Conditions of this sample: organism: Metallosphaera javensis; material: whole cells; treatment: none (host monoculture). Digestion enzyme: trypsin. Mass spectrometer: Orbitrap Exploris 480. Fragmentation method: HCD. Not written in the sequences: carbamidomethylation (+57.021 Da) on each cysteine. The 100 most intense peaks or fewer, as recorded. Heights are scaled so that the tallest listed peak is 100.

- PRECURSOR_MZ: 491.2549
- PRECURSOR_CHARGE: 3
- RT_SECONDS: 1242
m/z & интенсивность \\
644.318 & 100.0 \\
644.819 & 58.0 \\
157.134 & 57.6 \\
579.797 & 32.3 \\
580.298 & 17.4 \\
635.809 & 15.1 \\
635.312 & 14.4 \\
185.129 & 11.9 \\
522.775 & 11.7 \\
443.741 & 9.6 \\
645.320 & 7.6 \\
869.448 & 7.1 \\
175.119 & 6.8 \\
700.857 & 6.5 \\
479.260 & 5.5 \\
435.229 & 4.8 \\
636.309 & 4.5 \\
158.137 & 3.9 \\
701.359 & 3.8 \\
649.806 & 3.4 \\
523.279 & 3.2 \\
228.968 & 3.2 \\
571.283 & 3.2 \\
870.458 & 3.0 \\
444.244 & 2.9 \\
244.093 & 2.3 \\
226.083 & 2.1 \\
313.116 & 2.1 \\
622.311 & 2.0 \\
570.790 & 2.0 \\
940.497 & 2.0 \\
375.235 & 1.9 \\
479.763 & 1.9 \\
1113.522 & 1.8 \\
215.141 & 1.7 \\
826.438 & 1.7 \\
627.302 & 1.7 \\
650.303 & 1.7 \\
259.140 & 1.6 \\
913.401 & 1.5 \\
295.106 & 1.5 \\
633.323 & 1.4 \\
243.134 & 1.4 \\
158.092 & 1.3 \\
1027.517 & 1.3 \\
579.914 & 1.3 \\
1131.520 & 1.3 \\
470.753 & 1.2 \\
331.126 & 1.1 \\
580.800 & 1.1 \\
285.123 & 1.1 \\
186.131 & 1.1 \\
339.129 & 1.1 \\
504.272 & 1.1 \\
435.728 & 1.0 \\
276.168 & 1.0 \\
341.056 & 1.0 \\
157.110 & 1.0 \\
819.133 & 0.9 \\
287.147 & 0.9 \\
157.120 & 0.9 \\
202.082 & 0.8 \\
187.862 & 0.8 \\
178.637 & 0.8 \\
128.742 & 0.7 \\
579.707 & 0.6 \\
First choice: AIENSAPREEVTR, confident
Formula: C60H102N20O23 | Calculated mass: 1470.7427 Da | Mass error: +0.1 ppm | Share of listed intensity explained: 92% | Neutral mass: 1470.743 Da | Residues the ladder does not order: P7-R8
Peak labels:
ion	m/z
y(1)-H2O	157.110
a(2)	157.134
y(1)-NH3	158.092
a(2)+i	158.137
y(1)	175.119
b(2)	185.129
b(2)+i	186.131
internal NS	202.082
internal IE-CO	215.141
internal EN-H2O	226.083
internal IE	243.134
internal EN	244.093
y(2)-NH3	259.140
y(2)	276.168
internal ENS-H2O	313.116
internal ENS	331.126
y(3)	375.235
y(7)-NH3²⁺	435.229
y(7)-NH3²⁺+i	435.728
y(7)²⁺	443.741
y(7)²⁺+i	444.244
y(8)²⁺	479.260
y(8)²⁺+i	479.763
y(9)²⁺	522.775
y(9)²⁺+i	523.279
y(10)-H2O²⁺	570.790
y(10)-NH3²⁺	571.283
y(10)²⁺	579.797
y(10)²⁺+i	580.298
y(10)²⁺+2i	580.800
y(5)	633.323
y(11)-H2O²⁺	635.312
y(11)-NH3²⁺	635.809
y(11)-NH3²⁺+i	636.309
y(11)²⁺	644.318
y(11)²⁺+i	644.819
y(11)²⁺+2i	645.320
y(12)²⁺	700.857
y(12)²⁺+i	701.359
y(7)-NH3	869.448
y(7)-NH3+i	870.458
y(9)-NH3	1027.517